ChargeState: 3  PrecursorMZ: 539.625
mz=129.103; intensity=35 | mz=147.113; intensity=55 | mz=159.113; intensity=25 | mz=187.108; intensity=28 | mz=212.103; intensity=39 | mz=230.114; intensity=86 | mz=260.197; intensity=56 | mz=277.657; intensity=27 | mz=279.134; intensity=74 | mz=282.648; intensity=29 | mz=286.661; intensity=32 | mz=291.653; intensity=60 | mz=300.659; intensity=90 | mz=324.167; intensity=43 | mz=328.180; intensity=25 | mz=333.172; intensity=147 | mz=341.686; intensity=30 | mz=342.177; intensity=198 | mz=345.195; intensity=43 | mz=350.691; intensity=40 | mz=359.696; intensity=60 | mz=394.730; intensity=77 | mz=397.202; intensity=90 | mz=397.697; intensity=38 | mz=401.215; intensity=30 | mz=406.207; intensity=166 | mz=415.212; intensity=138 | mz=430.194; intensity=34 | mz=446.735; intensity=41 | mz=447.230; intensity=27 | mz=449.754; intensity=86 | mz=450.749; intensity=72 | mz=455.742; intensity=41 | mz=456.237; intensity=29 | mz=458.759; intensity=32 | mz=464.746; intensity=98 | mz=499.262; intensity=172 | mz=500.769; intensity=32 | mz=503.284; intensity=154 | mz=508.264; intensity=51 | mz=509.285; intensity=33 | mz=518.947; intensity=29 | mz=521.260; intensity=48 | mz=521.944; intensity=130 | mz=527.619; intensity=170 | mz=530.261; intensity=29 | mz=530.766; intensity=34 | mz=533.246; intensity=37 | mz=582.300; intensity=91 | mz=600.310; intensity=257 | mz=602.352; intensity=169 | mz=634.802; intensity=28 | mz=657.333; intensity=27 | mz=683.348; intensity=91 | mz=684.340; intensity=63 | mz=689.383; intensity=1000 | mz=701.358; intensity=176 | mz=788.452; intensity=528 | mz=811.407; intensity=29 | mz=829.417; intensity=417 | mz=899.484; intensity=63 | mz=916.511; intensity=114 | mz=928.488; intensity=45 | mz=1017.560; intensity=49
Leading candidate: ERNVTTQVSVNEIK - 0.99
Formula: C67H117N21O25; Matched intensity: 78%; Bonds covered: 9 of 13; Order not shown by the fragments: E1-V4, N11-E12
Assigned peaks: 129.103 y1-18, 147.113 y1, 159.113 int VS-28, 187.108 int VS, 212.103 int TQ-18, 230.114 int TQ, 260.197 y2, 291.653 b5-18^2, 300.659 b5^2, 342.177 b6-18^2, 345.195 y6^2, 394.730 y7^2, 406.207 b7-18^2, 415.212 b7^2, 430.194 int SVNE, 449.754 y8-18^2, 455.742 b8-18^2, 456.237 b8-17^2, 458.759 y8^2, 464.746 b8^2, 499.262 b4, 500.769 y9-17^2, 503.284 y4, 508.264 b9^2, 509.285 y9^2, 582.300 b5-18, 600.310 b5, 602.352 y5, 683.348 b6-18, 689.383 y6, 701.358 b6, 788.452 y7, 811.407 b7-18, 829.417 b7, 899.484 y8-17, 916.511 y8, 928.488 b8, 1017.560 y9

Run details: Sample conditions: run type: standard. Fragmentation was done with HCD. Source: synthetic peptides.